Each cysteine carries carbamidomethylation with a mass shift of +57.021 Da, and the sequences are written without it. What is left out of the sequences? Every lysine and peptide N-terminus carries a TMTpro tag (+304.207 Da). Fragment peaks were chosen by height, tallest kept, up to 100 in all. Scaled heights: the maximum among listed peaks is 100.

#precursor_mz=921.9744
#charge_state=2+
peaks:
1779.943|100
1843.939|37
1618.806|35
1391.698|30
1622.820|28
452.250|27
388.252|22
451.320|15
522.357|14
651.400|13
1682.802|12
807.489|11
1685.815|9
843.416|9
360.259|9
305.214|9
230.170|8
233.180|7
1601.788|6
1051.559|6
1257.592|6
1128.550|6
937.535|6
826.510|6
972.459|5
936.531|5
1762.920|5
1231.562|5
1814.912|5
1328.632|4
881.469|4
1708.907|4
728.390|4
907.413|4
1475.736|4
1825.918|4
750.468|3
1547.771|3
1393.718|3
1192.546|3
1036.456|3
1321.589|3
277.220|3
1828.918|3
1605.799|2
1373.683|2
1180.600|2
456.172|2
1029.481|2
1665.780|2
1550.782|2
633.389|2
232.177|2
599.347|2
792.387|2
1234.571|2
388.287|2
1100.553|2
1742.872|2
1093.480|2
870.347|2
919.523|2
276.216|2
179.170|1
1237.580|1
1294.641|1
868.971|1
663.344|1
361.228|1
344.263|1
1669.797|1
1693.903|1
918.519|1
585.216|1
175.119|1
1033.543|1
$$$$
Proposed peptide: M[+15.9949]PNEDEGVEAK (confidence 99%)
Chemical formula: C65[13C]14H129N15[15N]4O28S
Error: +0.9 ppm
Share of listed intensity explained: 37%
Backbone bonds with an ion: 10 of 10
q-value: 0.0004
Protein match: Sushi domain-containing protein 2 isoform X1 (SUSD2, A0A9F2R7U5)
Position in protein: 488-498
Species: Python bivittatus
Order taken from the database: none
Fragment assignments: 305.214 whole tag, 451.320 y1, 452.250 b1, 456.172 int PNED, 522.357 y2, 585.216 int PNEDE, 599.347 b3-CH4SO, 633.389 y3-H2O, 651.400 y3, 663.344 b3, 728.390 b4-CH4SO, 750.468 y4, 792.387 b4, 807.489 y5, 843.416 b5-CH4SO, 907.413 b5, 918.519 y6-H2O, 936.531 y6, 937.535 y6 iso1, 972.459 b6-CH4SO, 1029.481 b7-CH4SO, 1033.543 y7-H2O, 1036.456 b6, 1051.559 y7, 1093.480 b7, 1128.550 b8-CH4SO, 1180.600 y8, 1192.546 b8, 1257.592 b9-CH4SO, 1294.641 y9, 1321.589 b9, 1328.632 b10-CH4SO, 1373.683 y10-H2O, 1391.698 y10

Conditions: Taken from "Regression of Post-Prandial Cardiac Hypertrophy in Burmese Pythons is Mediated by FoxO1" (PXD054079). The sample is from Python bivittatus. Sample conditions: material: heart ventricle tissue; mixed: pooled feeding timepoints (TMT multiplex). The protease used was trypsin. The instrument in this experiment was Q Exactive HF-X. Processing: isotope clusters collapsed and converted to charge 1; other peaks left as measured.